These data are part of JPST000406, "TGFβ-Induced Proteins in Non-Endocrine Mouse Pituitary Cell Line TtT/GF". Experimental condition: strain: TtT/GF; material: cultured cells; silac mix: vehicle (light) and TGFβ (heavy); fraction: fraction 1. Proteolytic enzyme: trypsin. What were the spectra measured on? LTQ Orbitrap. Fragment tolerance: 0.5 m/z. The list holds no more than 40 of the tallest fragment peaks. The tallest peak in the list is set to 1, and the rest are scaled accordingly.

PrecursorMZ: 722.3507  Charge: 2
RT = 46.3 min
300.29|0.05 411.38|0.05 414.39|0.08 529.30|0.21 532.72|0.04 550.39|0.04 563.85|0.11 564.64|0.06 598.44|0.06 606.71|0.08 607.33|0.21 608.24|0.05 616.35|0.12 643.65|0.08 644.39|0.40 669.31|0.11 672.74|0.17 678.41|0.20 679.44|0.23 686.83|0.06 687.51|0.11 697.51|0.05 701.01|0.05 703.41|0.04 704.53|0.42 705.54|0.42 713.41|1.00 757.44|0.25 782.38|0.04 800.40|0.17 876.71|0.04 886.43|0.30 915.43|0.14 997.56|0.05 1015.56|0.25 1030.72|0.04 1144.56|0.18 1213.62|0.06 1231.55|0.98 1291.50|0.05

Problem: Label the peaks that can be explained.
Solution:
| m/z | ion |
|---|---|
| 411.38 | b4-18 |
| 414.39 | y3 |
| 529.30 | y4 |
| 563.85 | y9-18^2 |
| 607.33 | y10-18^2 |
| 616.35 | y10^2 |
| 644.39 | y5 |
| 669.31 | b6-18 |
| 672.74 | y11^2 |
| 687.51 | b6 |
| 713.41 | prec-18^2 |
| 757.44 | y6 |
| 782.38 | b7-18 |
| 800.40 | b7 |
| 886.43 | y7 |
| 915.43 | b8 |
| 997.56 | y8-18 |
| 1015.56 | y8 |
| 1144.56 | y9 or b10 |
| 1213.62 | y10-18 |
| 1231.55 | y10 |
| 1291.50 | b11 |

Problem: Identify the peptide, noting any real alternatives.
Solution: VLSEEEIDDNFK(+6.02)
Certainty: 0.99

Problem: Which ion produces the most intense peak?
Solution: The signal at m/z 713.41 corresponds to prec-18^2, namely the whole peptide after loss of water.

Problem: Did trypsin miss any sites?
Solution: Zero missed sites.

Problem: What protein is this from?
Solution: Calpain-1 catalytic subunit (Capn1, O35350), residues 536 to 547.